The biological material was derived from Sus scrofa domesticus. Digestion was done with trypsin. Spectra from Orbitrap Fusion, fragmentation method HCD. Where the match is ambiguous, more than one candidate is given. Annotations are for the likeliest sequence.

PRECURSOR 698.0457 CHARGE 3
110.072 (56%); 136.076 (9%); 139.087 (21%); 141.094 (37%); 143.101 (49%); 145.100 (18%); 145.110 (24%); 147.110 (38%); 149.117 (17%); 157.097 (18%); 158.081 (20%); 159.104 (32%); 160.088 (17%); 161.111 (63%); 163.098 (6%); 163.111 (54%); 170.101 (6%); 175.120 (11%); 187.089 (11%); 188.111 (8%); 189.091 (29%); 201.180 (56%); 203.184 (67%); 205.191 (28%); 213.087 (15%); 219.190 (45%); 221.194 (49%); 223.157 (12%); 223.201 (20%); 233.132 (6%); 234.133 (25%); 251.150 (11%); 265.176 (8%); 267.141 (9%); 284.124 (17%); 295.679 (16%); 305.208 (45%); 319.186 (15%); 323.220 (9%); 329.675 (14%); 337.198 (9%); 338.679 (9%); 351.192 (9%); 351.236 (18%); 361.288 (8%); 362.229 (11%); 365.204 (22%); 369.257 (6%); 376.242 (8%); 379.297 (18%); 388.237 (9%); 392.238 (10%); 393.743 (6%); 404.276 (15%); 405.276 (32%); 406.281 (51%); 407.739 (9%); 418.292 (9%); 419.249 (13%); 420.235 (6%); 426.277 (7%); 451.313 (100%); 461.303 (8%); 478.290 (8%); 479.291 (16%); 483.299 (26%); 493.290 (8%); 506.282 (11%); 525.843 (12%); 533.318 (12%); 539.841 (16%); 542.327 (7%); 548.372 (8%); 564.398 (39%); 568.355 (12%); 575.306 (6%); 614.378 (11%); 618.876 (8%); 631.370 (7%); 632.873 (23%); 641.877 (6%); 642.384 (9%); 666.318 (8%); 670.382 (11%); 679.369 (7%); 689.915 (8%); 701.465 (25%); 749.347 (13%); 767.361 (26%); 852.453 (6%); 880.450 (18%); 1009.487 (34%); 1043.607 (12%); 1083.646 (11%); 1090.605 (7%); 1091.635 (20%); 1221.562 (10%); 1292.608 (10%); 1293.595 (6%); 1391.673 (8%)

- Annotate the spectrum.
  451.313: y1 | 110.072: imm H | 564.398: y2 | 1009.487: b6 | 767.361: b4 | 701.465: y3 | 351.236: y3^2 | 880.450: b5 | 284.124: internal-PDA | 749.347: b4-H2O | 533.318: y7-H2O^2 | 1083.646: y7 | 506.282: b2 | 1221.562: b8 | 1292.608: b9 | 392.238: b1 | 1391.673: b10 | 666.318: b3 | 478.290: a2 | 542.327: y7^2 | 852.453: a5

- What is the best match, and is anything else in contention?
  [iTRAQ8plex]-SNC[Carbamidomethyl]TIEPDAVHIK[iTRAQ8plex]
Reliability: 99%

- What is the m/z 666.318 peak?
  m/z 666.318 represents b3, namely the first 3 residues (SNC), charge 1+.

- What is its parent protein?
  Nebulin isoform 3 (A0A481BBQ7), residues 5494 to 5506; number of other genes with the same peptide: 83.

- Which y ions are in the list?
  y1, y2, y3 and y7.